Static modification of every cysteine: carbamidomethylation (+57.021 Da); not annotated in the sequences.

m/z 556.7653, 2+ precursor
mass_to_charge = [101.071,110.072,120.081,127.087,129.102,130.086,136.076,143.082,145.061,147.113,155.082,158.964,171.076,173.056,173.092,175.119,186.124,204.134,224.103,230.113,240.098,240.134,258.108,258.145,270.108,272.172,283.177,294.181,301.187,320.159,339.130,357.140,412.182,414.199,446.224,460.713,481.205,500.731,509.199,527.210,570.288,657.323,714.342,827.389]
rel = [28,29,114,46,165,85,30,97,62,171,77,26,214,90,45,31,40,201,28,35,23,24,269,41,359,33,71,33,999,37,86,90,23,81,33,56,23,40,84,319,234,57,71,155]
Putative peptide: DGIP[Oxidation]GSPGDPGK
How sure: fairly confident
Modified residues: oxidation on P4
Calculated monoisotopic mass: 1111.5146 Da
Cleavages seen: 8 of 11
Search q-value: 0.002
Protein match: Collagen alpha-3(VI) chain (Col6a3, E9PWQ3)
Residues: 2182-2193
Species: Mus musculus
Neutral mass: 1111.516 Da
Fragment annotation: int. PG-CO = 127.087, y1-H2O+ = 129.102, y1-NH3+ = 130.086, int. P[Oxidation]G-CO = 143.082, a2+ = 145.061, y1+ = 147.113, int. PG = 155.082, int. P[Oxidation]G = 171.076, b2+ = 173.056, y2-H2O+ = 186.124, y2+ = 204.134, int. P[Oxidation]GS-H2O = 240.098, int. P[Oxidation]GS = 258.108, a3+ = 258.145, int. PGD = 270.108, y3-H2O+ = 283.177, y3+ = 301.187, y7-H2O++ = 320.159, int. SPGD = 357.140, int. P[Oxidation]GSPG = 412.182, y9++ = 414.199, int. P[Oxidation]GSPGD = 527.210, y6+ = 570.288, y7+ = 657.323, y8+ = 714.342, y9+ = 827.389

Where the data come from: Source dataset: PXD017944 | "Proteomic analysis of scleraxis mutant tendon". Sampled organism(s): Mus musculus. The sample: material: plantaris tendon; genotype: scleraxis mutant; treatment: mechanical overload; time: 7 days overload; extract: 4 M guanidine-HCl soluble fraction. Digest: trypsin. The experiment used Q Exactive as its mass spectrometer.